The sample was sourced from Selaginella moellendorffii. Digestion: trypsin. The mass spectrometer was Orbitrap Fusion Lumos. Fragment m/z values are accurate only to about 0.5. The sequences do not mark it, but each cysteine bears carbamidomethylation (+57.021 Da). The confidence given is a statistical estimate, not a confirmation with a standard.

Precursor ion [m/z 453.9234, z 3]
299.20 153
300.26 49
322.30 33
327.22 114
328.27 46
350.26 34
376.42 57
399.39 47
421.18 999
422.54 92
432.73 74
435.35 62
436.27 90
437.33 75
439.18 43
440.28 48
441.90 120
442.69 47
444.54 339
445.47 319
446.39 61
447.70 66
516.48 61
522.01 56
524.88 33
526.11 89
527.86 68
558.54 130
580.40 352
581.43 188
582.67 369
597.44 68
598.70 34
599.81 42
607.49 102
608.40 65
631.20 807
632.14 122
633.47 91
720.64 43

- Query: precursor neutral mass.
  1358.748 Da, which is the difference m/z − 1.00728 multiplied by 3.

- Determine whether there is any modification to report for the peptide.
  Yes, report oxidation on M10.

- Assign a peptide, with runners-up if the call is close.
  VPIEITVGEM[Oxidation]KK (prob. 0.95)

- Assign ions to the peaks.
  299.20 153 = unassigned
300.26 49 = unassigned
322.30 33 = unassigned
327.22 114 = b6++
328.27 46 = unassigned
350.26 34 = unassigned
376.42 57 = unassigned
399.39 47 = unassigned
421.18 999 = y11+++ or b4-H2O
422.54 92 = unassigned
432.73 74 = unassigned
435.35 62 = unassigned
436.27 90 = unassigned
437.33 75 = unassigned
439.18 43 = b4
440.28 48 = unassigned
441.90 120 = unassigned
442.69 47 = unassigned
444.54 339 = unassigned
445.47 319 = unassigned
446.39 61 = unassigned
447.70 66 = unassigned
516.48 61 = unassigned
522.01 56 = unassigned
524.88 33 = unassigned
526.11 89 = y9++
527.86 68 = unassigned
558.54 130 = unassigned
580.40 352 = unassigned
581.43 188 = unassigned
582.67 369 = y10++
597.44 68 = unassigned
598.70 34 = unassigned
599.81 42 = unassigned
607.49 102 = b11++
608.40 65 = unassigned
631.20 807 = y11++
632.14 122 = unassigned
633.47 91 = unassigned
720.64 43 = unassigned

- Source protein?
  NADP-dependent oxidoreductase domain-containing protein (SELMODRAFT_272338, D8TDU3), residues 129 to 140 (other genes whose proteins hold it: 5).